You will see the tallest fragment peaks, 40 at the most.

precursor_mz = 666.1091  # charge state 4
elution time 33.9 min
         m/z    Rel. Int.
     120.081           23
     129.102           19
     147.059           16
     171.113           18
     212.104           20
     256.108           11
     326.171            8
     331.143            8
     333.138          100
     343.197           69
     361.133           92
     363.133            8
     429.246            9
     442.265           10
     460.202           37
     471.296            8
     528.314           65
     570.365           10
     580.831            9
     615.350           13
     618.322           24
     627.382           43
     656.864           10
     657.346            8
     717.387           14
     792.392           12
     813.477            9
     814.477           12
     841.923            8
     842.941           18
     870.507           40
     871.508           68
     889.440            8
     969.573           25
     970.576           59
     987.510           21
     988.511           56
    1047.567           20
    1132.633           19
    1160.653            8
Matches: {"SLTEKVGDKVQLVGDDLFVTNVER": "possible"}
Neutral mass: 2660.407 Da
Peaks accounted for: 120.081 immonium F | 618.322 y5 | 717.387 y6 | 842.941 b16^2+

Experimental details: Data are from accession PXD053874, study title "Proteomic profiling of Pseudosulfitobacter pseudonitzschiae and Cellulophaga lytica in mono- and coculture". The study's record names Cellulophaga lytica and Pseudosulfitobacter pseudonitzschiae. Protease for the digest: trypsin. Acquisition details: instrument Orbitrap Exploris 480, fragmentation HCD.